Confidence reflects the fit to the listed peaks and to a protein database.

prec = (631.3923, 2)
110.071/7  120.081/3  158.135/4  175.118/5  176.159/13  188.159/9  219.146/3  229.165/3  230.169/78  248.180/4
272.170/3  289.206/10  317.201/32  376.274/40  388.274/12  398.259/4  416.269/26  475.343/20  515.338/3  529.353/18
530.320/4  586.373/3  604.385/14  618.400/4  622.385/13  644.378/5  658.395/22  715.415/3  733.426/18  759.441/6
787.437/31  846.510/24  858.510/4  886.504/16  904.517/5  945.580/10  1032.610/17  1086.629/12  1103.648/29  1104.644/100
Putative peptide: (tmt)-SVLEEVK(tmt) - high
Mods: a TMT 6/10/11-plex tag on the N-terminus and a TMT 6/10/11-plex tag on K7
Formula: C51[13C]8H102N10[15N]2O17
Calculated mass: 1260.7695 Da
Matched intensity: 63%
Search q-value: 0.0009
Protein: Lethal giant larvae homologue 2 domain-containing protein (NEMVEDRAFT_v1g85009, A7RKR7)
Position in protein: 117-123
Neutral mass: 1260.770 Da
Residues the ladder does not order: none
Fragment ions:
110.071/7[unassigned]  120.081/3[unassigned]  158.135/4[unassigned]  175.118/5[unassigned]  176.159/13[unassigned]  188.159/9[unassigned]  219.146/3[unassigned]  229.165/3[unassigned]  230.169/78[whole tag]  248.180/4[unassigned]
272.170/3[unassigned]  289.206/10[a1]  317.201/32[b1]  376.274/40[y1]  388.274/12[a2]  398.259/4[b2-H2O]  416.269/26[b2]  475.343/20[y2]  515.338/3[unassigned]  529.353/18[b3]
530.320/4[unassigned]  586.373/3[y3-H2O]  604.385/14[y3]  618.400/4[unassigned]  622.385/13[p-H2O++]  644.378/5[unassigned]  658.395/22[b4]  715.415/3[y4-H2O]  733.426/18[y4]  759.441/6[a5]
787.437/31[b5]  846.510/24[y5]  858.510/4[a6]  886.504/16[b6]  904.517/5[unassigned]  945.580/10[y6]  1032.610/17[unassigned]  1086.629/12[unassigned]  1103.648/29[unassigned]  1104.644/100[unassigned]

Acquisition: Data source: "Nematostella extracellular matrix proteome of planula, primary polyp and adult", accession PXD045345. Species of origin: Nematostella vectensis. Conditions of this sample: material: decellularized mesoglea (extracellular matrix). The protein sample was treated with trypsin for digestion. Tandem mass spectra were obtained on Q Exactive.